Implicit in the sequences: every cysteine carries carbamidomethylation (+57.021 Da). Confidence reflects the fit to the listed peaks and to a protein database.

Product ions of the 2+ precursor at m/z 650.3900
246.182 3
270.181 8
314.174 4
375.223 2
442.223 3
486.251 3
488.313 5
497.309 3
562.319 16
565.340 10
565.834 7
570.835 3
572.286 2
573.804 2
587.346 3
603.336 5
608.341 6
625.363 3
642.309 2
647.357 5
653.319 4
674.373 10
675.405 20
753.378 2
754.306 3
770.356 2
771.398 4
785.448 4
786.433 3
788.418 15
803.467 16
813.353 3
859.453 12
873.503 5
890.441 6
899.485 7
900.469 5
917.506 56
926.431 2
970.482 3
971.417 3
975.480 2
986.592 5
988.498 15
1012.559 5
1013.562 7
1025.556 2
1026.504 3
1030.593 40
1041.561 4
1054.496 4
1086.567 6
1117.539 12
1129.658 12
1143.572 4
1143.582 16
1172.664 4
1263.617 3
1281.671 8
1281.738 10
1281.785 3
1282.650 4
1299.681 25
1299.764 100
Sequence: GLVINQLSEAKK
Certainty: 0.99
PTMs: none
Molecular formula: C57H102N16O18
Cleavages seen: 7 of 11
Protein match: Phosphoenolpyruvate carboxykinase (ATP) (pckA, A0A3M7LHN1)
Protein positions: 100-111
Species: Chryseobacterium nematophagum
Peaks accounted for: 270.18 (b3); 497.31 (b5); 562.32 (y5); 565.34 (y10 2+); 608.34 (b6-NH3); 625.36 (b6); 675.41 (y6); 785.45 (y7-H2O); 786.43 (y7-NH3); 803.47 (y7); 899.49 (y8-H2O); 900.47 (y8-NH3); 917.51 (y8); 1013.56 (y9-NH3); 1025.56 (b10); 1030.59 (y9); 1129.66 (y10); 1299.76 (precursor)

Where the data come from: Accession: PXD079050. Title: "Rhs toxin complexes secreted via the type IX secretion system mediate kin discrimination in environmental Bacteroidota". The sample is from Chryseobacterium nematophagum. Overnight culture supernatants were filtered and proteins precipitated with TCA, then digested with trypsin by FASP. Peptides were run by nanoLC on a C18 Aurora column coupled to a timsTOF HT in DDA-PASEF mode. The sample: material: culture supernatant (secreted proteins); genotype: wild type; time: overnight culture; extract: TCA precipitation. The enzyme used for digestion was trypsin. MS/MS acquired on timsTOF HT.